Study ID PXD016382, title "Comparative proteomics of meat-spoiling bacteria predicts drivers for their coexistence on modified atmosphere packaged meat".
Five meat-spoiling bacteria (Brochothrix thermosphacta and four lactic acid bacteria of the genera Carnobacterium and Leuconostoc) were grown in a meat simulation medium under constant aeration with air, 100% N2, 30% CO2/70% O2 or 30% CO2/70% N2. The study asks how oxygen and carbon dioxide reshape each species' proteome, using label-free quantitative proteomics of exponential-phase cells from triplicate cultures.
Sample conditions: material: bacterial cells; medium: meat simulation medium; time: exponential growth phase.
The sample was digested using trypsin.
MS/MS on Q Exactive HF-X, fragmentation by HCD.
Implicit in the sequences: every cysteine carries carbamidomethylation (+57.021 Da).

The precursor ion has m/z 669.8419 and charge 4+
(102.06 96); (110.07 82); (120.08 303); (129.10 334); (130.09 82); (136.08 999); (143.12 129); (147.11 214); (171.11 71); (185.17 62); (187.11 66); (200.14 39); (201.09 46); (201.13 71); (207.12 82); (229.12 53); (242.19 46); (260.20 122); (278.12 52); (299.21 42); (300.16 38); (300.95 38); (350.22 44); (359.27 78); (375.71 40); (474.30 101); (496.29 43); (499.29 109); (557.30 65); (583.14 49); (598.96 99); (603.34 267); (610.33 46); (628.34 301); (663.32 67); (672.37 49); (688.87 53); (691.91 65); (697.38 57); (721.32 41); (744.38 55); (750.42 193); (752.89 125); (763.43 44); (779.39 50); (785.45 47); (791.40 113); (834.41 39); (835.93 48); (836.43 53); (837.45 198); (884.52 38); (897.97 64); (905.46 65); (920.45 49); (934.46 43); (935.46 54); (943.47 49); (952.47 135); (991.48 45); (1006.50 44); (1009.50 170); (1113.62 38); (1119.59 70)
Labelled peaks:
* 147.11 = y1 +K
* 260.20 = y2 +L
* 359.27 = y3 +V
* 474.30 = y4 +D
* 603.34 = y5 +E
* 750.42 = y6 +F
* 375.71 = y6^2
* 837.45 = y7 +S
* 952.47 = y8 +D
* 1009.50 = y9 +G
* 779.39 = y13^2
* 835.93 = y14^2 +L
* 943.47 = y16^2 +NT
* 200.14 = b2 +KA
* 299.21 = b3 +V
* 499.29 = b5 +EA
* 628.34 = b6 +E
* 791.40 = b7 +Y
* 905.46 = b8 +N
* 1006.50 = b9 +T
* 1119.59 = b10 +L
* 688.87 = b12^2 +KE
* 752.89 = b13^2 +Q
* 920.45 = b16^2 +YGD
* 129.10 = y1-H2O
* 130.09 = y1-NH3
* 242.19 = y2-H2O
* 934.46 = y8-H2O
* 991.48 = y9-H2O
* 610.33 = b6-H2O
* 744.38 = b13-NH3^2
* 143.12 = int AV-CO
* 171.11 = int AV
* 201.09 = int EA
* 201.13 = int VE-CO
* 229.12 = int VE
* 278.12 = int YN
* 300.16 = int AVE
* 102.06 = immonium E
* 120.08 = immonium F
* 136.08 = immonium Y
* 836.43 = y14^2 13C
Candidate sequences:
#1 KAVEAEYNTLKEQYGDSFEDVLK 99%
Modified residues: none; Molecular formula: C119H182N28O42; Calculated mass: 2675.2966 Da; Protein match: Foldase protein PrsA (prsA, A0AAW9K2S6); Taxon: Carnobacterium maltaromaticum; Neutral mass: 2675.338 Da